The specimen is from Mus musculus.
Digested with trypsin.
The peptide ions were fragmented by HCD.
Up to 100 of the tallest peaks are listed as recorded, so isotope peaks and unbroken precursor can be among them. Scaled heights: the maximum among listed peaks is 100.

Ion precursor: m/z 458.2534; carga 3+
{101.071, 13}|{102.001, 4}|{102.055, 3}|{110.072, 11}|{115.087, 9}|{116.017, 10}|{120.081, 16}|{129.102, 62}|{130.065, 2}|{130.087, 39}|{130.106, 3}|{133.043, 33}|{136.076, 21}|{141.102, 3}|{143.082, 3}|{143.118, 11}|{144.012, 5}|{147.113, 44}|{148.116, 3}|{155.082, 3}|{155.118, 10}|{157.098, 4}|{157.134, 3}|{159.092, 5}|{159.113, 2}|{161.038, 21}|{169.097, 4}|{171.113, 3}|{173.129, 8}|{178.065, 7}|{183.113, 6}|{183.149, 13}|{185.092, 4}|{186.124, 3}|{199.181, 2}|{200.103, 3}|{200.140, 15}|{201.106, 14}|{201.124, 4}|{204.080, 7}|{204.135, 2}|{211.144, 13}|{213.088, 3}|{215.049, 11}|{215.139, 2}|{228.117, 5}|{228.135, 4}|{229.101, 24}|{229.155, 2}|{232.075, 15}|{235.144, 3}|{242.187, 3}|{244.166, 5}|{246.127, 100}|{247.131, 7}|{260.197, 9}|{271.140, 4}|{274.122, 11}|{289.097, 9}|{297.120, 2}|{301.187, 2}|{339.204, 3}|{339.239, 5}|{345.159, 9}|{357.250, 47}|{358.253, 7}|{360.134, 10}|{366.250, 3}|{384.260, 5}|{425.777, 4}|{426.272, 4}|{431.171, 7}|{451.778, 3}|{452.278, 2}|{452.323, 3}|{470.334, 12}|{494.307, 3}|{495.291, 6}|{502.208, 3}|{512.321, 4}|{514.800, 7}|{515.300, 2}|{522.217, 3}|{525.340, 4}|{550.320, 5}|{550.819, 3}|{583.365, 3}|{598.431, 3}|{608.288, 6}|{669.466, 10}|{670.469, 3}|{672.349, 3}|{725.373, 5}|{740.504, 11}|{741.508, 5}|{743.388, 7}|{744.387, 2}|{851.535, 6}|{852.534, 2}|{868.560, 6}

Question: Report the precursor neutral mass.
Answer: 1371.738 Da, found by subtracting 1.00728 from the m/z and multiplying the difference by 3.

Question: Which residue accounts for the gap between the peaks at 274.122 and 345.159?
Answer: Gap: 71.037 | Match: alanine (A) | Residue mass: 71.037

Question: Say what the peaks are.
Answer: 101.071 = imm Q | 129.102 = y1-H2O | 130.087 = y1-NH3 | 130.106 = y1-H2O isotope | 133.043 = a1 | 147.113 = y1 | 148.116 = y1 isotope | 242.187 = y2-H2O | 246.127 = a2 | 247.131 = a2 isotope | 260.197 = y2 | 271.140 = internal QAA | 274.122 = b2 | 339.239 = y3-H2O | 345.159 = b3 | 357.250 = y3 | 358.253 = y3 isotope | 360.134 = internal AC[Carbamidomethyl]Q | 384.260 = internal AAKL | 426.272 = y8-NH3^2 | 431.171 = internal AC[Carbamidomethyl]QA | 452.323 = y4-H2O | 470.334 = y4 | 514.800 = y9^2 | 515.300 = y9^2 isotope | 550.320 = y10^2 | 550.819 = y10^2 isotope | 598.431 = y5 | 669.466 = y6 | 670.469 = y6 isotope | 740.504 = y7 | 741.508 = y7 isotope | 851.535 = y8-NH3 | 852.534 = y8-NH3 isotope | 868.560 = y8

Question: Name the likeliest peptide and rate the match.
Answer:
1. C[Carbamidomethyl]IAC[Carbamidomethyl]QAAKLPLK - 99%

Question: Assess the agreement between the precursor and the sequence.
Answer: The m/z should be 458.2528 in theory, so the error is +1.2 ppm.

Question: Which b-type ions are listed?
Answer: b2 and b3.

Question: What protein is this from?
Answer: Nuclear pore complex protein Nup153 (Nup153, E9Q3G8), residues 674 to 685.